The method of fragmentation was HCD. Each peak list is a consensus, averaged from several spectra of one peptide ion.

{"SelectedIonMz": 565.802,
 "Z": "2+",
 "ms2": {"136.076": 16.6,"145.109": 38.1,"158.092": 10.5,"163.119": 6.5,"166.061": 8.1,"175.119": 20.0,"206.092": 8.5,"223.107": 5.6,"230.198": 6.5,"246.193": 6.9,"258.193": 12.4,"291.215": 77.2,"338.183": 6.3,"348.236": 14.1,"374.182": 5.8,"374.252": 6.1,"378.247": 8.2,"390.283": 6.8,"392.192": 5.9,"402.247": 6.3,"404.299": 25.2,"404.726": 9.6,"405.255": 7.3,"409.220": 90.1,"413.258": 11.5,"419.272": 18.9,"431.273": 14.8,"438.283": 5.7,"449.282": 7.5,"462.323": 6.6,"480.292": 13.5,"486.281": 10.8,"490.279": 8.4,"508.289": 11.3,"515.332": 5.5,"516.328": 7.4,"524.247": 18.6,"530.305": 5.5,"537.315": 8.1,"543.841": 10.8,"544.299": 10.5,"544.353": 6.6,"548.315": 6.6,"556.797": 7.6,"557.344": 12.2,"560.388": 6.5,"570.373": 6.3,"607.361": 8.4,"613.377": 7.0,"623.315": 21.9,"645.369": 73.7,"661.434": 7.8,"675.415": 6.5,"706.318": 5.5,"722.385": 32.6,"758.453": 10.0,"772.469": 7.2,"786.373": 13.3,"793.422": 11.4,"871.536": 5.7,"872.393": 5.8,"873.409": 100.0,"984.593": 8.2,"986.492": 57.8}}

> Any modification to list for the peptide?
Yes. On the peptide: an iTRAQ 4-plex tag on the N-terminus.

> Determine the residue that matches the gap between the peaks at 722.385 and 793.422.
A residue mass of 71.037, that of alanine (A), matches the observed gap of 71.037.

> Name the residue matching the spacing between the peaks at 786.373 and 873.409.
With a residue mass of 87.032, serine (S) matches the gap of 87.036.

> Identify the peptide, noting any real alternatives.
(itraq4)-ISYVDAYR
Reliability: 99%

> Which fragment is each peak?
175.119,y1
338.183,y2
409.220,y3
524.247,y4
623.315,y5
786.373,y6
873.409,y7
258.193,b1
508.289,b3
607.361,b4
722.385,b5
793.422,b6
158.092,y1-NH3
392.192,y3-NH3
490.279,b3-H2O
230.198,a1
480.292,a3
556.797,prec-H2O^2
136.076,Imm-Y
145.109,whole tag